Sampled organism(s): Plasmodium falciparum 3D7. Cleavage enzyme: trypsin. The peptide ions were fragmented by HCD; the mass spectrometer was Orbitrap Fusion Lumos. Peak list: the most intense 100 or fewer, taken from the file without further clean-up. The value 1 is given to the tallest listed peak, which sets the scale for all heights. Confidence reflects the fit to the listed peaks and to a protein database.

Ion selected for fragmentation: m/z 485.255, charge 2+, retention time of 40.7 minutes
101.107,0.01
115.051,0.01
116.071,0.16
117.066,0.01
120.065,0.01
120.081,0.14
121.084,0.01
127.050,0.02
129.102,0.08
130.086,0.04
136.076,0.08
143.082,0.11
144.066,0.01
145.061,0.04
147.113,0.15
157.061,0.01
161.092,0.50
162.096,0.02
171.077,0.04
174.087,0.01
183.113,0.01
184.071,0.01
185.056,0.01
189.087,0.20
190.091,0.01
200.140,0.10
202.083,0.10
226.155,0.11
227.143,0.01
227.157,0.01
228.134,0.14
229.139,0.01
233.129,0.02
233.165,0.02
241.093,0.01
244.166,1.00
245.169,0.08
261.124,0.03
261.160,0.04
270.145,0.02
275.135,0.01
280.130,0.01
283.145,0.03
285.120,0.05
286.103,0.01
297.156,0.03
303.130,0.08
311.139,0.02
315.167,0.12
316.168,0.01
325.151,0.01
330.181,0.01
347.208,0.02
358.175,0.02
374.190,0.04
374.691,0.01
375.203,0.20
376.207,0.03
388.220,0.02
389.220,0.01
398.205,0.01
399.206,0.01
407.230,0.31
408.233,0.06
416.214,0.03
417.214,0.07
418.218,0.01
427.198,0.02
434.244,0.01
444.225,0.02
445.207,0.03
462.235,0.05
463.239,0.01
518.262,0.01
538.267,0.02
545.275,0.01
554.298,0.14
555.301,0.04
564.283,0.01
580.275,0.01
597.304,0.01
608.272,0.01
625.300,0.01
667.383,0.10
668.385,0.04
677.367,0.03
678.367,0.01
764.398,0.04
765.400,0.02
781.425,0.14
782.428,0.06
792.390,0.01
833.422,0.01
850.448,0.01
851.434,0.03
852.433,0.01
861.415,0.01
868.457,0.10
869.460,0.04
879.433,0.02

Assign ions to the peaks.
immonium K	101.107
immonium F	120.081
immonium F iso1	121.084
y1-H2O	129.102
y1-NH3	130.086
immonium Y	136.076
y1	147.113
a2	161.092
a2 iso1	162.096
b2-H2O	171.077
SN-CO internal	174.087
SN-H2O internal	184.071
b2	189.087
b2 iso1	190.091
NL-CO internal	200.140
SN internal	202.083
y2-H2O	226.155
y2-NH3	227.143
y2-H2O iso1	227.157
NL internal	228.134
NL internal iso1	229.139
YP-CO internal	233.129
LF-CO internal	233.165
y2	244.166
y2 iso1	245.169
YP internal	261.124
LF internal	261.160
a3	275.135
FY-CO internal	283.145
b3-H2O	285.120
b3-NH3	286.103
SNL-H2O internal	297.156
b3	303.130
FY internal	311.139
SNL internal	315.167
SNL internal iso1	316.168
NLF internal	375.203
NLF internal iso1	376.207
a4	388.220
y3-H2O	389.220
b4-H2O	398.205
y3	407.230
y3 iso1	408.233
b4	416.214
SNLF internal	462.235
SNLF internal iso1	463.239
NLFY internal	538.267
b5-H2O	545.275
y4	554.298
y4 iso1	555.301
y5	667.383
y5 iso1	668.385
y6-NH3	764.398
y6-NH3 iso1	765.400
y6	781.425
y6 iso1	782.428
y7-H2O	850.448
y7-NH3	851.434
y7-NH3 iso1	852.433
y7	868.457
y7 iso1	869.460

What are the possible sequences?
TSNLFYPK, firm, 99%

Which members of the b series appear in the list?
b2, b3 and b4.